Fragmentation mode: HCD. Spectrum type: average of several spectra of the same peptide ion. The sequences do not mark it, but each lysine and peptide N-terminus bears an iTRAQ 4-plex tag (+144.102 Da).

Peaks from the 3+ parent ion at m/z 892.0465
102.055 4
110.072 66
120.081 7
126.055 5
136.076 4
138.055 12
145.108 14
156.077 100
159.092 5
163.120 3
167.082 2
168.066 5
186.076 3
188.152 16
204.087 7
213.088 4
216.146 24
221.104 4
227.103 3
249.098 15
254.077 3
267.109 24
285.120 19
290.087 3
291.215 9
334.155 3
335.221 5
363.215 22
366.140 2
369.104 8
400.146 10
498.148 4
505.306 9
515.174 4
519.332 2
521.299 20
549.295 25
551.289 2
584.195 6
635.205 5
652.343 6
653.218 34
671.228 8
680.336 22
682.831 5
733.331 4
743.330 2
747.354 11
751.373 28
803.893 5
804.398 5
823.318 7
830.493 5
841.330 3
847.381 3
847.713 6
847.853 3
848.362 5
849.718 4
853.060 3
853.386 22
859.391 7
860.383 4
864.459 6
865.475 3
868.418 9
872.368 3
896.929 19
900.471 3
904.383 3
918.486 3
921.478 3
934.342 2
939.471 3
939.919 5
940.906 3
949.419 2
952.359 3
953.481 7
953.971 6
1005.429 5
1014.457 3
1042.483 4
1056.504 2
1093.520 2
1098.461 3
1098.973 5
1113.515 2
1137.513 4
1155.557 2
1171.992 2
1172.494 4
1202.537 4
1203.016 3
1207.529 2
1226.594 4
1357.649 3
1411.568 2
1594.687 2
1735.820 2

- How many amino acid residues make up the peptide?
  Residues: 22.

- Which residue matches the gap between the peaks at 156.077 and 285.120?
  A gap of 129.043 fits glutamate (E), residue mass 129.043.

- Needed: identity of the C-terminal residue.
  Histidine (H).

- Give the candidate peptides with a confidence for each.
    AFWMAIGGDRDEIEGLSS[Phospho]DDEH - 85%
  AFWMAIGGDRDEIEGLS[Phospho]SDDEH - 15%
The doubt is over which residue is modified.

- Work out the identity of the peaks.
  imm(E) = 102.055, imm(H) = 110.072, imm(F) = 120.081, tag ion = 145.108, y1 = 156.077, imm(W) = 159.092, a1 = 188.152, b1 = 216.146, y2-H2O = 267.109, y2 = 285.120, internal FW = 334.155, a2 = 335.221, b2 = 363.215, y3 = 400.146, y4 = 515.174, a3 = 521.299, b3 = 549.295, y5-H3PO4 = 584.195, a4 = 652.343, y6-H3PO4 = 671.228, b4 = 680.336, b11^2+ = 682.831, b12^2+ = 747.354, b5 = 751.373, b13^2+ = 803.893, b13^2+ iso1 = 804.398, y8-H3PO4 = 841.330, prec-H3PO4^3+ = 859.391, b6 = 864.459, b6 iso1 = 865.475, b14^2+ = 868.418, b15^2+ = 896.929, b7 = 921.478, b9 = 1093.520, b14 = 1735.820

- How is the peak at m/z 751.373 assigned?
  For m/z 751.373, the assignment is b5: the first 5 residues (AFWMA), charge 1+.